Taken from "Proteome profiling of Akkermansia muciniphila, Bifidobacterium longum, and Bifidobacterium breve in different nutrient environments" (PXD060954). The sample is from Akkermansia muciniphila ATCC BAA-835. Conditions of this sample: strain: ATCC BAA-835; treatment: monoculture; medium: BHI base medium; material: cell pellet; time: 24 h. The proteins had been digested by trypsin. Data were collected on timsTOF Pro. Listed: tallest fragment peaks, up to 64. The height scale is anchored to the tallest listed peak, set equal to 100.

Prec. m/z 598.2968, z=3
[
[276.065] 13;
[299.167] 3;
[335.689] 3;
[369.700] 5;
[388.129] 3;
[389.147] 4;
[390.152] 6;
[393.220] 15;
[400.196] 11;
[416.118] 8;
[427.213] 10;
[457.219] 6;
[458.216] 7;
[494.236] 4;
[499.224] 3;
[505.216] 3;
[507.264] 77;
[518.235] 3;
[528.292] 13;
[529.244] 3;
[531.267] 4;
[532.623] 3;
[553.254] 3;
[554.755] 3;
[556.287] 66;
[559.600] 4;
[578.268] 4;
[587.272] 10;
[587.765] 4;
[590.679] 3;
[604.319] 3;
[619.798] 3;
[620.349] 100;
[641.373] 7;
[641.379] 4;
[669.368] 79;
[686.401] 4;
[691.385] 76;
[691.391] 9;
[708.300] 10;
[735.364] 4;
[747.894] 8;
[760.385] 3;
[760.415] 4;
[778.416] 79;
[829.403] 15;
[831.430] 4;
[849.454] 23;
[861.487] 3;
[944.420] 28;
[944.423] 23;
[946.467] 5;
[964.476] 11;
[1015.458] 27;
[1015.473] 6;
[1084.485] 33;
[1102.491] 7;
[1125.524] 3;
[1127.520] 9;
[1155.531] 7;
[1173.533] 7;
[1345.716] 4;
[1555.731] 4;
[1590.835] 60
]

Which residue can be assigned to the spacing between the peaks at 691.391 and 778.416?
The difference is 87.025, which corresponds to serine (S), residue mass 87.032.

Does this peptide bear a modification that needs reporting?
Yes, the peptide bears carbamidomethylation on C7.

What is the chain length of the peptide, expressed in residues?
16 residues long.

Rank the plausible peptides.
VHYGVIC(cam)DASALNAFR
Confidence: near certain, 99%
Close rivals: none close

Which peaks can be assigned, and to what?
620.349: y5, 669.368: b6, 778.416: y7, 507.264: y4, 556.287: b5, 1084.485: b10-18, 944.423: b8, 849.454: y8, 393.220: y3, 829.403: b7, 276.065: internal-C(cam)D, 528.292: a5, 964.476: y9, 400.196: b3, 587.272: b11(2+), 691.391: y6, 1155.531: b11-18, 1102.491: b10, 1173.533: b11, 641.373: a6, 1015.473: b9, 457.219: b4, 946.467: y9-18, 578.268: b11-18(2+), 389.147: internal-IC(cam)D, 760.415: y7-18, 499.224: b9-18(2+)

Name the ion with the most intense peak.
The peak at m/z 620.349 belongs to y5, i.e. the last 5 residues (LNAFR), charge 1+.

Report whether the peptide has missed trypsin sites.
None present.

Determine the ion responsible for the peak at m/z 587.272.
mz=587.272; ion=b11(2+); description=the first 11 residues (VHYGVICDASA), charge 2+

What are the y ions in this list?
y3, y4, y5, y6, y7, y8 and y9.